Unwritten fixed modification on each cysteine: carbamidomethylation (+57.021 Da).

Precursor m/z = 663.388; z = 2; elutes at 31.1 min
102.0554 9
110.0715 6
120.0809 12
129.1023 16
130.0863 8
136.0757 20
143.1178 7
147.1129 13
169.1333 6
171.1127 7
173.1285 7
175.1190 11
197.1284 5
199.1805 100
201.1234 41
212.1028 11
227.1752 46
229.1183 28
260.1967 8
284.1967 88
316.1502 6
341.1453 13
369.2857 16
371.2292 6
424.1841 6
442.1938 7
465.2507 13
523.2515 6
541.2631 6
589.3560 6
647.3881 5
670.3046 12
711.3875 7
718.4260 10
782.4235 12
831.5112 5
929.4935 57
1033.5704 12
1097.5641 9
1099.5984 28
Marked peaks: 147.1129 is y_1 +K | 260.1967 is y_2 +I | 589.3560 is y_5 +TVE | 929.4935 is y_8 +PNE | 465.2507 is y_8^2 | 1099.5984 is y_10 +GL | 227.1752 is b_2 +II | 284.1967 is b_3 +G | 129.1023 is y_1-H2O | 130.0863 is y_1-NH3 | 371.2292 is y_3-H2O | 199.1805 is a_2 | 143.1178 is int. IG-CO | 171.1127 is int. IG | 173.1285 is int. TV-CO | 201.1234 is int. TV | 212.1028 is int. PN | 229.1183 is int. VE | 341.1453 is int. PNE | 442.1938 is int. PNET | 541.2631 is int. PNETV | 670.3046 is int. PNETVE | 102.0554 is immonium E
Best match: IIGLPNETVEIK
Probability correct: 0.99
Other candidates: none close
Formula: C60H104N14O19
Calculated mass: 1324.7602 Da
Share of listed intensity explained: 78%
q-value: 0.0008
Protein's organism: Acetivibrio thermocellus
Neutral mass: 1324.761 Da

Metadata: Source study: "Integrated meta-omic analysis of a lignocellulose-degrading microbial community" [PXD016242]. Experimental condition: organism: SEM1b microbial consortium (Ruminiclostridium thermocellum, Coprothermobacter proteolyticus, Methanothermobacter thermautotrophicus and others); material: cells from culture; medium: spruce cellulose medium; time: 13 h. Cleavage enzyme: trypsin. Run on Q Exactive, fragmented with HCD.